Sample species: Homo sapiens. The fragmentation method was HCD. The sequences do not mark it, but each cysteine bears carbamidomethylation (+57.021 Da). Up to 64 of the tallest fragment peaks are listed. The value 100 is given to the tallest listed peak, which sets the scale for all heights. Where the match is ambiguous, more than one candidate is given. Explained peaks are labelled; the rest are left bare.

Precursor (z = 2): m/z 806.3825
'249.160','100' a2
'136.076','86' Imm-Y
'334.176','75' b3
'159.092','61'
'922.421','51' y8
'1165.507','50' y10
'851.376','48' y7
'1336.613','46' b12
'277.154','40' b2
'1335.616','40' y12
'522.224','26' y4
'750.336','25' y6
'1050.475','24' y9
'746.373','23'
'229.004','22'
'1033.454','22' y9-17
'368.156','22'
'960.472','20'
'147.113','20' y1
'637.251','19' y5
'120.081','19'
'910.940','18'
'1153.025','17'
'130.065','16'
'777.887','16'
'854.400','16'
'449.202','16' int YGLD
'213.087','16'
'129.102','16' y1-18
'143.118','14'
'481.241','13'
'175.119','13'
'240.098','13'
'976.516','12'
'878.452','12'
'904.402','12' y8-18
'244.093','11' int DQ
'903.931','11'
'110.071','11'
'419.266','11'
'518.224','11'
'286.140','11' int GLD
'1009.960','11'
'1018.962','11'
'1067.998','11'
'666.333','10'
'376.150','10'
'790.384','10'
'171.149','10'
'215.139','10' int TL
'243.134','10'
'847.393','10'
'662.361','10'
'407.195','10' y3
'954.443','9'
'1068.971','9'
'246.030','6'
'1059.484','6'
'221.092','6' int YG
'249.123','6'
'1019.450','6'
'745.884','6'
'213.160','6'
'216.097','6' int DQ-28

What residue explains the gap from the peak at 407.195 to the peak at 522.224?
Measured gap 115.029 versus residue mass 115.027: a match to aspartate (D).

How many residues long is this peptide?
Residue count: 14.

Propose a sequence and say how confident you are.
LYGLDQATLDDMEK
Estimated confidence: 99%
Next best: nothing close

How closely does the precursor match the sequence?
Calc. m/z 806.3822, error +0.4 ppm.

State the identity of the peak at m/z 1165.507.
The ion at m/z 1165.507 is y10, corresponding to the last 10 residues (DQATLDDMEK), charge 1+.

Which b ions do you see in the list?
b2, b3 and b12.

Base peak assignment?
Peak m/z 249.160 -> a2: the first 2 residues (LY), charge 1+, minus CO.